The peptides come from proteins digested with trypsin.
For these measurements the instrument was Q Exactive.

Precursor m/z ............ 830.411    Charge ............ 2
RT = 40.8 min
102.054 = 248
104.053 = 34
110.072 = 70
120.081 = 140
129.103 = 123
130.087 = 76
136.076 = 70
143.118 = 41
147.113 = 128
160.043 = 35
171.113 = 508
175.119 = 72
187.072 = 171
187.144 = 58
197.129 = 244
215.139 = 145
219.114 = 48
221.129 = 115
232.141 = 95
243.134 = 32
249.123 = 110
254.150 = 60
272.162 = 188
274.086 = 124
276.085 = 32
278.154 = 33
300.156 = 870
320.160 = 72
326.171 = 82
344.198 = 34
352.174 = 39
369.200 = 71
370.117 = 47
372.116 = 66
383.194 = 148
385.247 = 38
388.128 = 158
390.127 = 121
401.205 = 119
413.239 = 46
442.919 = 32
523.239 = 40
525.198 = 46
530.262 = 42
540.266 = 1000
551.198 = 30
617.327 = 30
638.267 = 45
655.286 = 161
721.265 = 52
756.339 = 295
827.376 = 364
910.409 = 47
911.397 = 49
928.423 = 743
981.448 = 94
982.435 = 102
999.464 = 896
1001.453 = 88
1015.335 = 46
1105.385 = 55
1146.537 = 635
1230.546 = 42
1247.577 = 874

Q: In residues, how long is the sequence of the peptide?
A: 16 residues long.

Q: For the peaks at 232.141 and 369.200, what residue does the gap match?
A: Peak-to-peak difference 137.059; matches histidine (H), residue mass 137.059.

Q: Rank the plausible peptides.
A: LGEITFATATDGNHGR, probability 99%

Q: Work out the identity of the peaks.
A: 540.266 y5, 999.464 y10, 1247.577 y12, 300.156 b3, 928.423 y9, 1146.537 y11, 171.113 b2, 827.376 y8, 756.339 y7, 102.054 imm E, 197.129 internal IT-H2O, 272.162 a3, 187.072 internal GE, 655.286 y6, 215.139 internal IT, 120.081 imm F, 401.205 internal GEIT, 221.129 internal TF-CO, 249.123 internal TF, 982.435 y10-NH3, 232.141 y2, 981.448 y10-H2O, 175.119 y1, 320.160 internal TFA, 369.200 y3, 110.072 imm H, 187.144 internal IT-CO, 911.397 y9-NH3, 219.114 internal FA, 910.409 y9-H2O, 413.239 b4, 638.267 y6-NH3, 1230.546 y12-NH3, 143.118 a2, 523.239 y5-NH3, 352.174 y3-NH3, 385.247 a4, 243.134 internal EI

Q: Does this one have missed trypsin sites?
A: No, none.

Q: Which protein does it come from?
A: Diaminopropionate ammonia-lyase (ygeX, A0A0B7GRS5, Treponema phagedenis), residues 111 to 126.

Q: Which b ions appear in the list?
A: b2, b3 and b4.